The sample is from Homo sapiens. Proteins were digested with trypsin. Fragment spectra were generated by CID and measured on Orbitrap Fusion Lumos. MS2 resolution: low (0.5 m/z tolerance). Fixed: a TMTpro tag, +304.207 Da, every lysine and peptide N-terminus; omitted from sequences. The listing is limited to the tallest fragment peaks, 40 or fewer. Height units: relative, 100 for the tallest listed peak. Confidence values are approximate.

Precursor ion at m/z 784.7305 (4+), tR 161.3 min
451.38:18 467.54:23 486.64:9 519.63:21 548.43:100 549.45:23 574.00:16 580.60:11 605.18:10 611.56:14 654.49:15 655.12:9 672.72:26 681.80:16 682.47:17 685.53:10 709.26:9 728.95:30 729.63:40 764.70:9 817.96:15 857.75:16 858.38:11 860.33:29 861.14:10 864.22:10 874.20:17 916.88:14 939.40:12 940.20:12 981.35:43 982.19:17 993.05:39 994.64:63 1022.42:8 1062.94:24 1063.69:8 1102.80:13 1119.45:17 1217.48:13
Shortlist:
  PVKPELALVYIEYLLTHPK | very high
Formula: C132[13C]21H246N26[15N]6O36; Precursor error: -0.0 ppm; Intensity explained: 55%; Bond coverage: 11 of 18; Protein match: Condensin-2 complex subunit G2 (NCAPG2, Q86XI2); Protein positions: 754-772; Measured neutral mass: 3134.893 Da
What each peak is:
451.38 18 y1
467.54 23 b3²⁺ or y9-H2O³⁺
486.64 9 unassigned
519.63 21 unassigned
548.43 100 y2
549.45 23 y2 M+1
574.00 16 unassigned
580.60 11 b5²⁺
605.18 10 unassigned
611.56 14 unassigned
654.49 15 unassigned
655.12 9 unassigned
672.72 26 b7²⁺
681.80 16 unassigned
682.47 17 unassigned
685.53 10 y3
709.26 9 unassigned
728.95 30 b8²⁺
729.63 40 unassigned
764.70 9 unassigned
817.96 15 unassigned
857.75 16 unassigned
858.38 11 unassigned
860.33 29 b10²⁺
861.14 10 unassigned
864.22 10 unassigned
874.20 17 unassigned
916.88 14 b11²⁺
939.40 12 unassigned
940.20 12 unassigned
981.35 43 b12²⁺
982.19 17 unassigned
993.05 39 unassigned
994.64 63 y6-H2O
1022.42 8 unassigned
1062.94 24 b13²⁺
1063.69 8 unassigned
1102.80 13 unassigned
1119.45 17 b14²⁺
1217.48 13 b16-H2O²⁺